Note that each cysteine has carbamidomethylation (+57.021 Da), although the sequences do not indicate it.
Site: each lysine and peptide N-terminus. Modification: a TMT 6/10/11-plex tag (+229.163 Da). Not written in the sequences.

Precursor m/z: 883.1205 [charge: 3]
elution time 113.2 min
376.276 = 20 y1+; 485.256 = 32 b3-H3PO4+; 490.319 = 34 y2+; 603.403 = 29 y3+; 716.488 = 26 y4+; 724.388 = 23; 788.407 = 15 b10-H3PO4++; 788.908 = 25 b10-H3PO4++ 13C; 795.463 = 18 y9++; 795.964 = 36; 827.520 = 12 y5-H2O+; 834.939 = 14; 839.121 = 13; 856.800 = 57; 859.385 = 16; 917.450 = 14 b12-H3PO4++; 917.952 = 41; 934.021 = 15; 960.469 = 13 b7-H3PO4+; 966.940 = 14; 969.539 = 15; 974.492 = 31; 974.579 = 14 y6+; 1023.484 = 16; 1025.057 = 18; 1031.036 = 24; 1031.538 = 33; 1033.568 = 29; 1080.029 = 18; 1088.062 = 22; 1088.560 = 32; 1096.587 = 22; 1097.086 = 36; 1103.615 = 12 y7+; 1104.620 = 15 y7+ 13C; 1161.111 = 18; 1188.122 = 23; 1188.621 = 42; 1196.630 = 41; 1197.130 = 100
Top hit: EGS(ph)QAFEKEEEELLNK
Assignment confidence: 99%
Modifications: phosphorylation on S3
Molecular formula: C104[13C]12H187N23[15N]3O41P
Explained intensity: 27%
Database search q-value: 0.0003
Species: Plasmodium falciparum
Neutral mass: 2646.340 Da
Order taken from the database: E1-E7, K8-E9

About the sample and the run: Sample source (organism): Plasmodium falciparum 3D7. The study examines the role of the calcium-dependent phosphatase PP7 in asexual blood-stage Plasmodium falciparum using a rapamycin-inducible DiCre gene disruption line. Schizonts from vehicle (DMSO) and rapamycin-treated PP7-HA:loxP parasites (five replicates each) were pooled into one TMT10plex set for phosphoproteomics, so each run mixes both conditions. Experimental condition: strain: 3D7 DiCre PP7-HA:loxP; material: schizonts (saponin-lysed parasite pellet); medium: RPMI 1640 with Albumax II in human erythrocytes; extract: SMOAC phosphopeptide enrichment, basic reversed-phase fractionation; tmt channels: vehicle (DMSO) vs rapamycin-induced PP7 disruption, 5 each; fraction: fraction 4. Proteins were cut into peptides with trypsin. Setup: Orbitrap Eclipse, CID.